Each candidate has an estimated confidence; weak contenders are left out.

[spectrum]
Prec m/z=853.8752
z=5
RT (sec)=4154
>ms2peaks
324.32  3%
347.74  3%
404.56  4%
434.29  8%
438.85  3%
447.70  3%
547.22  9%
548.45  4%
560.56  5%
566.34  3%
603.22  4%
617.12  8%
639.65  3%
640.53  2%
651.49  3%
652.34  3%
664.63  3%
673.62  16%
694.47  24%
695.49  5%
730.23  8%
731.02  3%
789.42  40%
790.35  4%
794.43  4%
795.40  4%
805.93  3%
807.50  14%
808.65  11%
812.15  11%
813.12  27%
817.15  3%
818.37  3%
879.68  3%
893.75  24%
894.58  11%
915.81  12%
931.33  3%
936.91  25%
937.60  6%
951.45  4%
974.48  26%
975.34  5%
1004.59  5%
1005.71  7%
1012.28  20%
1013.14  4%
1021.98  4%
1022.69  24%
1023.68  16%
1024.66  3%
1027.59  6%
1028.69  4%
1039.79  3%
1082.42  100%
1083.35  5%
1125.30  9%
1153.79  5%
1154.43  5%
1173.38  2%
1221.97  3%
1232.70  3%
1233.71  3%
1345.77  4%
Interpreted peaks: 434.29 -> b1, 617.12 -> b8^2, 673.62 -> b9^2, 694.47 -> b3, 695.49 -> b3 iso1, 789.42 -> y17^3, 807.50 -> b4, 813.12 -> y18^3, 893.75 -> y20^3, 915.81 -> b13^2, 936.91 -> y21^3, 974.48 -> y22^3, 1004.59 -> b6-18, 1012.28 -> y23^3, 1022.69 -> b6, 1023.68 -> b6 iso1, 1027.59 -> y8, 1028.69 -> y8 iso1, 1082.42 -> y25^3, 1232.70 -> b8, 1345.77 -> b9
Shortlist:
1. [+304.2054]-EIFLSQPILLELEAPLK[+304.2054]IC[+57.0215]GDIHGQYYDLLR	fairly high, 90%
Chemical formula: C183[13C]14H314N46[15N]2O54S; Calculated mass: 4264.3431 Da; Cleavages seen: 11 of 30; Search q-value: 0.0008; Observed mass: 4264.340 Da; Order not shown by the fragments: I2-F3, S5-Q6, P7-I8, L12-E13, P15-H23, G24-R31

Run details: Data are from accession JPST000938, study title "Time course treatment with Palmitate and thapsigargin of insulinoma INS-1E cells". The biological material was derived from Rattus rattus. Proteolysis: trypsin. Instrument used: LTQ Orbitrap Velos. Fragmentation used: CID. Fragment m/z values are accurate only to about 0.5.